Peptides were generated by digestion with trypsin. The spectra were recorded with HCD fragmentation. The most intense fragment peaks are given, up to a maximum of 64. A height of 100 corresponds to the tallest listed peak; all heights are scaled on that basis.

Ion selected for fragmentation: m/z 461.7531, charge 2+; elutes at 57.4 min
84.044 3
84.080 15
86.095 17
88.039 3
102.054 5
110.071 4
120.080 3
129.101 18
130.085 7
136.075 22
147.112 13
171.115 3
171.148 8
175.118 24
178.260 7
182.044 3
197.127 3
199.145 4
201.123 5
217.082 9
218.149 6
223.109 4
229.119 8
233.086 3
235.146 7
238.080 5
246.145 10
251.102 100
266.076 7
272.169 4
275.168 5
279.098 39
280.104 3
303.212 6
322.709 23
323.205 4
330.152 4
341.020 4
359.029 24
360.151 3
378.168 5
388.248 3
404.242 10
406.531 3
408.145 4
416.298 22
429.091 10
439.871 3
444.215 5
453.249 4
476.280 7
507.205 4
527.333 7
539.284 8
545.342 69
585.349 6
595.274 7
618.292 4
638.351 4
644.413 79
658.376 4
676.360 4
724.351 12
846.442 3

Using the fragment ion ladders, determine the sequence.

A neutral mass of 921.492 Da follows from the precursor at m/z 461.7531 with charge 2+.

y-ion ladder, read starting at the C-terminus, from H2O plus a proton (19.018):
y1 175.118: +156.100 = R
y2 303.212: +128.094 = K
y3 416.298: +113.086 = L/I
y4 545.342: +129.044 = E
y5 644.413: +99.071 = V
End of the y ladder to MH+: 278.09 = tentatively D + Y, or M + M(+15.99), order unknown

b series, N-terminal end first, starting from the mass of a proton (1.007):
b2 279.098: +278.091 = tentatively D + Y, or F + M, or M + M(+15.99), order unknown
b3 378.168: +99.070 = V
b4 507.205: +129.037 = E
End of the b ladder to MH+ - H2O: 397.28 = residues left unassigned

Combined: [278.091]VELKR. These steps give only the mass of each gap. Leu and Ile weigh the same, so both are written L.

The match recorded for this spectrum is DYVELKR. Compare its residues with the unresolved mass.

Gap 278.091 -> DY (278.090)
The whole peptide comes to 921.492 Da, against 921.492 measured.

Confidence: secure, 99%
Labelled peaks:
imm E-H2O 84.044
imm K-NH3 84.080
imm L/I 86.095
a1 88.039
imm E 102.054
imm Y 136.075
y1 175.118
VE-CO internal 201.123
VE internal 229.119
a2 251.102
b2 279.098
y2 303.212
y5^2 322.709
b3-H2O 360.151
b3 378.168
y6^2 404.242
y3 416.298
b4 507.205
y4-H2O 527.333
y4 545.342
y5 644.413